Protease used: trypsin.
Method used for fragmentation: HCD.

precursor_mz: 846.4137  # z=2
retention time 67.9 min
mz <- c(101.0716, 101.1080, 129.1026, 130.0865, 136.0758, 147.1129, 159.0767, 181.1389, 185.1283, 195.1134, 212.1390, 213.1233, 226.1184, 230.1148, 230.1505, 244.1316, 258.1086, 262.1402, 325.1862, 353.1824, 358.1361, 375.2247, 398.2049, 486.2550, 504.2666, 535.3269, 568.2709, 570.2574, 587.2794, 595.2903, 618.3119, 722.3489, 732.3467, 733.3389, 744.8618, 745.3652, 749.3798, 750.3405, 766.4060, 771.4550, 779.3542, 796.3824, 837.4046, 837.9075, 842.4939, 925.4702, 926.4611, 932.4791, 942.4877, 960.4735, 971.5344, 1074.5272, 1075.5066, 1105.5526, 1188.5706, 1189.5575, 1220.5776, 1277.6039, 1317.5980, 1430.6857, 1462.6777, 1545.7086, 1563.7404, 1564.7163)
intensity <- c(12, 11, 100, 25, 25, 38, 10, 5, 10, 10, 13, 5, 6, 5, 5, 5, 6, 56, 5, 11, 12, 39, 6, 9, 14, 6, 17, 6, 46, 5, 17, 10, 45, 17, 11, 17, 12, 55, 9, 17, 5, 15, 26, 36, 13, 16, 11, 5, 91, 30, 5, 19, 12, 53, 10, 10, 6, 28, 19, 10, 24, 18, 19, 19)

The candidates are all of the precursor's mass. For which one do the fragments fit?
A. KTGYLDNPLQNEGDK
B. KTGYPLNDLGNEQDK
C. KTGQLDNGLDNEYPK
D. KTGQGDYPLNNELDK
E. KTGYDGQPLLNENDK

D

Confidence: 0.99
Assignments: 129.1026 y1-18, 942.4877 y8, 262.1402 y2, 750.3405 b7, 1105.5526 y9, 587.2794 b6, 732.3467 y6, 375.2247 y3, 147.1129 y1, 837.9075 prec-17^2, 960.4735 b9, 1277.6039 y11, 837.4046 prec-18^2, 130.0865 y1-17, 136.0758 Y immonium, 1462.6777 y13, 1317.5980 b12, 1563.7404 y14, 1074.5272 b10, 1545.7086 b14, 618.3119 y5, 568.2709 internal-PLNNE, 925.4702 y8-17, 504.2666 y4, 212.1390 b2-18, 358.1361 internal-NNE, 101.0716 Q immonium, 101.1080 a1, 159.0767 internal-TG, 1430.6857 b13, 1188.5706 b11, 722.3489 a7, 486.2550 y4-18, 398.2049 b4-17, 570.2574 b6-17, 1220.5776 y10, 932.4791 a9, 230.1505 b2, 244.1316 y2-18, 325.1862 internal-PLN, 213.1233 b2-17